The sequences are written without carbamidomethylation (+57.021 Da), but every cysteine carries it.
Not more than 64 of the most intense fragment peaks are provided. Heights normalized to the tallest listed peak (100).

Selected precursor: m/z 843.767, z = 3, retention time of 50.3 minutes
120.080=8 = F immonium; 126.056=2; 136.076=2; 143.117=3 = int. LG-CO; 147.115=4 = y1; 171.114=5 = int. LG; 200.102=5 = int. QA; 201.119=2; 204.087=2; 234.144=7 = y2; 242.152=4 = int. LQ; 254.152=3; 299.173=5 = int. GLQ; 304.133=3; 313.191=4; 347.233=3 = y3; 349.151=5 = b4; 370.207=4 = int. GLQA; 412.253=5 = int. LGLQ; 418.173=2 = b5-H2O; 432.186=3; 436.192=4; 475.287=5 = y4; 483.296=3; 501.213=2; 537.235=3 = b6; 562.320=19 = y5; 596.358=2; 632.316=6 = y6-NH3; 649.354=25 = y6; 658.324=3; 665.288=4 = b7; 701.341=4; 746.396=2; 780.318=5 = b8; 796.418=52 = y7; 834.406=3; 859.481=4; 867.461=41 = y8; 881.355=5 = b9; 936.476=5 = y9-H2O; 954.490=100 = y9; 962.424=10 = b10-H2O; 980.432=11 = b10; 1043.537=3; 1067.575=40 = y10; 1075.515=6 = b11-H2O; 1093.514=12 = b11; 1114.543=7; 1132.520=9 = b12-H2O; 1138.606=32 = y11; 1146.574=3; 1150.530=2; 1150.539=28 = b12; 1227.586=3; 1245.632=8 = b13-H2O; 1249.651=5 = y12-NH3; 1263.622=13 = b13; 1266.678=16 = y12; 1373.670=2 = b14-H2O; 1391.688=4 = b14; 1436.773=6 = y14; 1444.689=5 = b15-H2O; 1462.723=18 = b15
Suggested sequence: GGFSSTQDTVLGLQALSAFSSQLSK
Conf.: 99%
Modified residues: none
Molecular formula: C110H177N29O39
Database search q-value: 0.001
Protein match: TEP1-F (Q8IT76)
Taxon: Ornithodoros moubata
Precursor neutral mass: 2528.279 Da
Residues the ladder does not order: G1-S4, S5-T6

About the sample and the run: Species: Ornithodoros moubata. Sample conditions: material: saliva; time: adult. The proteins had been digested by trypsin. Instrument for these spectra: TripleTOF 6600.